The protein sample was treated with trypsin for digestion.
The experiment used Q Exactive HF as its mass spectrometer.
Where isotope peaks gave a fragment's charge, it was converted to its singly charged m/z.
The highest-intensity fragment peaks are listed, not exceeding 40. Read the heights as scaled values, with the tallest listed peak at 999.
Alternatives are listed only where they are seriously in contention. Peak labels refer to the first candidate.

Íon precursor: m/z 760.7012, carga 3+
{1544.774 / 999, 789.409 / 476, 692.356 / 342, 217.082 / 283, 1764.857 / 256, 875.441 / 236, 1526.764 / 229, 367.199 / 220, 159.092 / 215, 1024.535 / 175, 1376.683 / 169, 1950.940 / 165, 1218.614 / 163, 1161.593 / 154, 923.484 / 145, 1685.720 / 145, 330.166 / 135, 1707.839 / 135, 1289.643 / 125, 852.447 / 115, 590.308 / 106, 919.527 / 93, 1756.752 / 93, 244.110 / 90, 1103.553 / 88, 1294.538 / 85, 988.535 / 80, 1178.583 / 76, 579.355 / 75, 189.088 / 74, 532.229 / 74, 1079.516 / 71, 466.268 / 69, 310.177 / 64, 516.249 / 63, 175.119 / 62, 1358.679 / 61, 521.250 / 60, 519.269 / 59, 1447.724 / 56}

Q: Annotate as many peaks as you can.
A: 310.18 -> y2; 367.20 -> y3; 466.27 -> y4; 579.36 -> y5; 852.45 -> y8; 923.48 -> y9; 1024.54 -> y10; 1161.59 -> y11; 1218.61 -> y12; 1289.64 -> y13; 1376.68 -> y14; 1447.72 -> y15; 1544.77 -> y16; 1707.84 -> y17; 1764.86 -> y18; 1950.94 -> y19; 217.08 -> b2; 330.17 -> b3; 516.25 -> b4; 1358.68 -> y14-H2O; 1526.76 -> y16-H2O; 189.09 -> a2; 244.11 -> internal WG; 521.25 -> internal PASAGH; 159.09 -> imm W

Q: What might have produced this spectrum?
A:
1. TDIWGYPASAGHTAGTDLVGYK: secure, 99%

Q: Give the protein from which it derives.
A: PRC domain containing protein (SRIMR7_07940, A0ABY3YXH1), residues 2 to 23.

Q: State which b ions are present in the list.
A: b2, b3 and b4.